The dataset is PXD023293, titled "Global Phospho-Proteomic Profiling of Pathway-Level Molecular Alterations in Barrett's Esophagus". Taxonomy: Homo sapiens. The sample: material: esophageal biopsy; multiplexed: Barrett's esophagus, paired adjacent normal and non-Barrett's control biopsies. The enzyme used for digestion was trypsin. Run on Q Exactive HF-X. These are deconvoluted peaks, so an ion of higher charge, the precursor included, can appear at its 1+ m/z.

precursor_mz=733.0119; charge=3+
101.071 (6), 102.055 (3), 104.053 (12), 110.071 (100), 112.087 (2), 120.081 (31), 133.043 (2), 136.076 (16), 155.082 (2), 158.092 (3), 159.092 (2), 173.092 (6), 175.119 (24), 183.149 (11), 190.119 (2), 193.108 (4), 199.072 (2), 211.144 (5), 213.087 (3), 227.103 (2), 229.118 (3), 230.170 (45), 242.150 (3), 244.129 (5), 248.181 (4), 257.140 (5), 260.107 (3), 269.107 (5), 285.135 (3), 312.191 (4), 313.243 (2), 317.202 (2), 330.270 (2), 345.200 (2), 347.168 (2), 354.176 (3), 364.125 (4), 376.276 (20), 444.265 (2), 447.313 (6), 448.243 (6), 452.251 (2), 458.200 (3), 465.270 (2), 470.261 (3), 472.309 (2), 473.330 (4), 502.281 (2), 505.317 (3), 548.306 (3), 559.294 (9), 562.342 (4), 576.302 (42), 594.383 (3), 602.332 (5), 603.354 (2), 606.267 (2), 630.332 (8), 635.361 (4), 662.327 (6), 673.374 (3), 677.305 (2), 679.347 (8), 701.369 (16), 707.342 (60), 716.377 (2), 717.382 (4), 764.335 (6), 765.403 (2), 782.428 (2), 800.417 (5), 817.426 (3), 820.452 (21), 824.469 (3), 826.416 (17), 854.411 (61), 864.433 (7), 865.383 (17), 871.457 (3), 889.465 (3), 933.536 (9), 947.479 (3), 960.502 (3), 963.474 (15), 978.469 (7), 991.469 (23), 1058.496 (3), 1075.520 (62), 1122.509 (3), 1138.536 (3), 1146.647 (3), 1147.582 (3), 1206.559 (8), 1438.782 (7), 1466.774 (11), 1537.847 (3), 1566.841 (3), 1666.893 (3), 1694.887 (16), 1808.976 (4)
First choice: [TMT6plex]-SMQMFHMPITSAMQGDR
Est. probability: 99%
Mods: a TMT 6/10/11-plex tag on the N-terminus
Calculated monoisotopic mass: 2196.0151 Da
Precursor error: -0.6 ppm
Explained intensity: 67%
Bonds covered: 14 of 16
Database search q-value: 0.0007
Protein match: Selenocysteine-specific elongation factor (EEFSEC, P57772)
Taxon: Homo sapiens
Neutral mass: 2196.014 Da
Order taken from the database: M13-Q14, G15-D16
Annotation: 101.071: Imm-Q; 104.053: Imm-M; 110.071: Imm-H; 112.087: Imm-R-NH3; 120.081: Imm-F; 158.092: y1-NH3; 175.119: y1; 183.149: internal-PI-CO; 211.144: internal-PI; 230.170: tag ion; 257.140: internal-FH-CO; 260.107: internal-MQ; 269.107: internal-HM; 285.135: internal-FH; 312.191: internal-PIT; 317.202: b1; 347.168: y3; 448.243: b2; 458.200: y4-NH3; 470.261: internal-PITSA; 548.306: a3; 576.302: b3; 606.267: y5; 677.305: y6; 679.347: a4; 707.342: b4; 764.335: y7; 826.416: a5; 854.411: b5; 865.383: y8; 963.474: a6; 978.469: y9; 991.469: b6; 1058.496: y10-NH3; 1075.520: y10; 1122.509: b7; 1206.559: y11